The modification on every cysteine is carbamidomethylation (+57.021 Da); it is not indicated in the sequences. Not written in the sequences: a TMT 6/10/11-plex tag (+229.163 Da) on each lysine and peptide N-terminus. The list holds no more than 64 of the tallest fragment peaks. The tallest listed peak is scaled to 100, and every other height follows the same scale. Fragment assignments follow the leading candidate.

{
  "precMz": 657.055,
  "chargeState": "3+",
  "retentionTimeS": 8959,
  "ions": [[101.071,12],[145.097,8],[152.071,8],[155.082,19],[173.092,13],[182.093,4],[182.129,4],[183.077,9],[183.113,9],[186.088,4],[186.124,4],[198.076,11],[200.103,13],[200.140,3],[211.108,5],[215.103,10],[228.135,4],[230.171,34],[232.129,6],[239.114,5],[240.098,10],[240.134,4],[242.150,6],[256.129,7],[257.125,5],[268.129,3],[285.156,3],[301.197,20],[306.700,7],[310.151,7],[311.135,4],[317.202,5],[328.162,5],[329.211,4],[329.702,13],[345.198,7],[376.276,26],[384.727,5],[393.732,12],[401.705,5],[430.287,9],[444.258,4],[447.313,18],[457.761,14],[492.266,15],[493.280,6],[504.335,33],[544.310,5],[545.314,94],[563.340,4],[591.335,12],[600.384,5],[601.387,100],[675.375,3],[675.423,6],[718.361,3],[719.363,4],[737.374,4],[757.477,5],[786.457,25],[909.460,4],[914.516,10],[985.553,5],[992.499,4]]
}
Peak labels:
  376.276 y1
  447.313 y2
  504.335 y3
  601.387 y4
  301.197 y4^2
  757.477 y6
  317.202 b1
  430.287 b2
  545.314 b3
  786.457 b5
  914.516 b6
  985.553 b7
  155.082 internal-PG
  200.103 internal-QA
  200.140 internal-QV-CO
  228.135 internal-QV
  242.150 internal-LQ
  257.125 internal-QQ
  285.156 internal-QVG
  328.162 internal-QQA
  101.071 immonium Q
  230.171 whole tag
Match: SLDLQQAQVGVPGAK, almost certain
Modified residues: only the fixed ones; Theoretical neutral mass: 1968.1410 Da; Explained intensity: 62%; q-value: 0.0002; Species: Emiliania huxleyi; Measured neutral mass: 1968.143 Da; Stretches of unproven order: L4-Q5, Q8-V9, G10-V11

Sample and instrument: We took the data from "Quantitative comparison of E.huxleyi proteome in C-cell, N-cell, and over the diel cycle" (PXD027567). This sample is of Emiliania huxleyi origin. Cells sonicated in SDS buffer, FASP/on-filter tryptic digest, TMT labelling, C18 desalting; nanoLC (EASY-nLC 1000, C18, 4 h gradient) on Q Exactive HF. Proteins were cut into peptides with trypsin. For these measurements the instrument was Q Exactive HF and fragmentation was done by HCD.